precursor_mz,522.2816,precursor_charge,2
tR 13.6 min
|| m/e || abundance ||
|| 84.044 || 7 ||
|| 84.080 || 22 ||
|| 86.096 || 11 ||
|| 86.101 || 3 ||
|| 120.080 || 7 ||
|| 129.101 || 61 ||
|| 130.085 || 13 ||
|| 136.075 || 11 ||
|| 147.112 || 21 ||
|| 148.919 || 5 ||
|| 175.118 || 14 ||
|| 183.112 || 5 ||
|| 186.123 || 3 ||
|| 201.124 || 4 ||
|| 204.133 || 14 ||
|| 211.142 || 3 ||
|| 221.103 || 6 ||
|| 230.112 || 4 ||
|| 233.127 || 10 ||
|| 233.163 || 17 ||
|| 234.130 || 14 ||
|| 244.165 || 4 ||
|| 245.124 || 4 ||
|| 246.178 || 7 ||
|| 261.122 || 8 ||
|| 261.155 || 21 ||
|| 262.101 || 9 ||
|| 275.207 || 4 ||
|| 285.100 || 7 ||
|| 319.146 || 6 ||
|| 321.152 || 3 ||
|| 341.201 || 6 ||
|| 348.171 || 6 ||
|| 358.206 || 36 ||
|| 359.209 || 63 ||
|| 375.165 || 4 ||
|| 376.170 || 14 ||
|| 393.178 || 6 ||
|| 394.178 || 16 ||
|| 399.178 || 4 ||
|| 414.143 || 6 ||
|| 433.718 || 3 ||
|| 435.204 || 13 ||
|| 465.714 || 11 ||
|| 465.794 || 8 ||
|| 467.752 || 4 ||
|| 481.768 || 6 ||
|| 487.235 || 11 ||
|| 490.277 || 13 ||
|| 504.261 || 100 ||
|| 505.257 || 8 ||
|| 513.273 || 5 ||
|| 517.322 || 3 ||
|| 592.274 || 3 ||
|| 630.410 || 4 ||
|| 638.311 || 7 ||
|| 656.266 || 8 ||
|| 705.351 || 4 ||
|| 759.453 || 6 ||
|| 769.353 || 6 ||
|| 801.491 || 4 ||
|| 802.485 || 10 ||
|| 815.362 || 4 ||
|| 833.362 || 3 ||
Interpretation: M(+15.99)HEIELKK [very likely]
Calculated mass: 1042.5481 Da; Mass error: +0.5 ppm; Matched intensity: 30%; Bonds covered: 5 of 7; Source protein: GYF domain-containing protein (KIW84_076767, A0A9D4VXE0); Taxon: Pisum sativum; Order not shown by the fragments: M1-H2, I4-E5
Fragment matches:
  84.044 immonium E-H2O
  84.080 immonium K-NH3
  86.096 immonium L/I
  129.101 y1-H2O
  130.085 y1-NH3
  147.112 y1
  221.103 b2-CH4SO
  275.207 y2
  285.100 b2
  376.170 b6-H2O++
  414.143 b3
  490.277 precursor-CH4SO++
  513.273 precursor-H2O++
  630.410 y5
  656.266 b5
  705.351 b6-CH4SO
  759.453 y6
  769.353 b6

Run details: The analysed material came from Lathyrus oleraceus. Digestion was done with trypsin. Spectrometer: Orbitrap Eclipse.